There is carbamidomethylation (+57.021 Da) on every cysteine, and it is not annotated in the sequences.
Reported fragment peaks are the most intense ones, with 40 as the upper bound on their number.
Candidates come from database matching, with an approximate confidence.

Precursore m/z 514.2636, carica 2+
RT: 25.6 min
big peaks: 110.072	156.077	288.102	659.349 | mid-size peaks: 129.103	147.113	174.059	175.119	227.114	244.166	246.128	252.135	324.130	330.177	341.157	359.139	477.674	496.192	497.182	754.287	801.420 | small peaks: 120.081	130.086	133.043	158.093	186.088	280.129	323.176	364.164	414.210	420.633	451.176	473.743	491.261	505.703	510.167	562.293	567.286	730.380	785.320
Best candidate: EPAAPASTQR - very high
PTMs: none
Chemical formula: C42H70N14O16
Calculated mass: 1026.5094 Da
Mass error: +3.1 ppm
Intensity explained: 18%
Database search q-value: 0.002
Protein: LIM and SH3 domain protein 1 (LASP1, A0A8V1AAK7)
Protein positions: 185-194
Protein's organism: Gallus gallus
Measured neutral mass: 1026.513 Da
Order not shown by the fragments: E1-P2, S7-Q9
Ion assignments:
175.12	y(1) +R
491.26	y(4) +STQ
562.29	y(5) +A
659.35	y(6) +P
330.18	y(6)++
730.38	y(7) +A
801.42	y(8) +A
158.09	y(1)-NH3
280.13	b(3)-H2O

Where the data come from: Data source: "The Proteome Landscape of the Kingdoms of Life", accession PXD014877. A survey of the proteomes of about 100 taxonomically diverse organisms from all kingdoms of life (bacteria, archaea, protists, fungi, plants, animals), measured with one standardized workflow using a microstructured chromatography column. Eukaryotic digests were split into 8 high-pH reversed-phase fractions, while prokaryotes were measured as single runs. The data are used to compare proteome composition across species and to train peptide property prediction. Conditions of this sample: organism: Gallus gallus; fraction: high-pH fraction 7. Peptides were produced with trypsin as the protease. Setup: Q Exactive, HCD.